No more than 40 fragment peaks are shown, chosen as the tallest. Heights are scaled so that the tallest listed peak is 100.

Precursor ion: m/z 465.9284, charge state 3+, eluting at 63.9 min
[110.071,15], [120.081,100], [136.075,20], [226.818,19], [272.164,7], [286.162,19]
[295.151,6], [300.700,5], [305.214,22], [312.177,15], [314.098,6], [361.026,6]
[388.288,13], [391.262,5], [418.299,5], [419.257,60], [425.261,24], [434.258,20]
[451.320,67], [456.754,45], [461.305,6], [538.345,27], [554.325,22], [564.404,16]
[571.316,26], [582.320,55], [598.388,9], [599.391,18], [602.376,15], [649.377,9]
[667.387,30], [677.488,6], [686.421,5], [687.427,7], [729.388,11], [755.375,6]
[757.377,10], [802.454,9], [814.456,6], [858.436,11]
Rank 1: [TMTpro]-NYFEIIHR
Confidence in the match: 99%
Modifications: a TMTpro tag on the N-terminus
Formula: C59[13C]7H99N15[15N]2O16
Theoretical neutral mass: 1394.7631 Da
Share of listed intensity explained: 56%
Bonds covered: 6 of 7
Neutral mass: 1394.763 Da
Matched peaks: 120.081 immonium F; 419.257 b1; 582.320 b2; 667.387 y5; 538.345 y4; 425.261 y3; 554.325 a2; 305.214 tag ion; 136.075 immonium Y; 312.177 y2; 110.071 immonium H; 729.388 b3; 858.436 b4; 649.377 y5-H2O; 295.151 y2-NH3; 814.456 y6; 391.262 a1

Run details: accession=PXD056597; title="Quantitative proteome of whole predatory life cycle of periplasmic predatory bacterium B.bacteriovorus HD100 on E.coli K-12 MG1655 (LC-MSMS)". Organism of origin: Bdellovibrio bacteriovorus HD100. Sample conditions: strain: HD100 and K-12 MG1655; material: cell pellet; genotype: wild type; medium: Ca/HEPES buffer. Protease for the digest: trypsin. MS/MS acquired on Orbitrap Fusion Lumos.